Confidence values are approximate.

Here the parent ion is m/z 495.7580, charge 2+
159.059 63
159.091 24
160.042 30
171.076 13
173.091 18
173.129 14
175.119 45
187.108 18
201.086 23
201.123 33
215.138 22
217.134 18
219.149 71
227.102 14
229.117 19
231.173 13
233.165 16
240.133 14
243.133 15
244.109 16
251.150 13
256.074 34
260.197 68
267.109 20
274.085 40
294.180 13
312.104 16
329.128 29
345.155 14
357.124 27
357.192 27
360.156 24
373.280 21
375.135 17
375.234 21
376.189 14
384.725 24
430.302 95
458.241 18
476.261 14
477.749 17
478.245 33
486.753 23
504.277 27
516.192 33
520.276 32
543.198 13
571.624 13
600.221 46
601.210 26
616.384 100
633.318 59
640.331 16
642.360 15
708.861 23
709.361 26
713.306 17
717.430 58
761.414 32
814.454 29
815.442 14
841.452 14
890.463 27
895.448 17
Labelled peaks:
- 260.197: y2 +IK
- 373.280: y3 +L
- 430.302: y4 +G
- 616.384: y5 +W
- 717.430: y6 +T
- 160.042: b1 +[+27.9949]-M
- 274.085: b2 +N
- 375.135: b3 +T
- 814.454: y7-17
- 256.074: b2-18
- 357.124: b3-18
- 543.198: b4-18
- 600.221: b5-18
- 601.210: b5-17
- 713.306: b6-18
- 486.753: precursor-18^2+
- 345.155: int. TWG
- 357.192: int. WGL
- 458.241: int. TWGL
- 159.091: immonium W
Candidate: [+27.9949]-MNTWGLIK
Confidence: good
Mods: formylation on the N-terminus | Chemical formula: C45H71N11O12S | Intensity explained: 41% | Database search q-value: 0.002 | Precursor neutral mass: 989.501 Da | Stretches of unproven order: I7-K8

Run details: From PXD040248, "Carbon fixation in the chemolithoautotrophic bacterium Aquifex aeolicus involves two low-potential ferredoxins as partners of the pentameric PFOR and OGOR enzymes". In terms of species, the sample is from Aquifex aeolicus. Recorded for this sample: strain: VF5; material: cells; medium: SME mineral medium with thiosulfate under H2/CO2; time: late exponential phase; extract: total protein extract (5% SDS), S-Trap digestion. Digestion: trypsin. The instrument was Q Exactive, and the fragmentation method was HCD.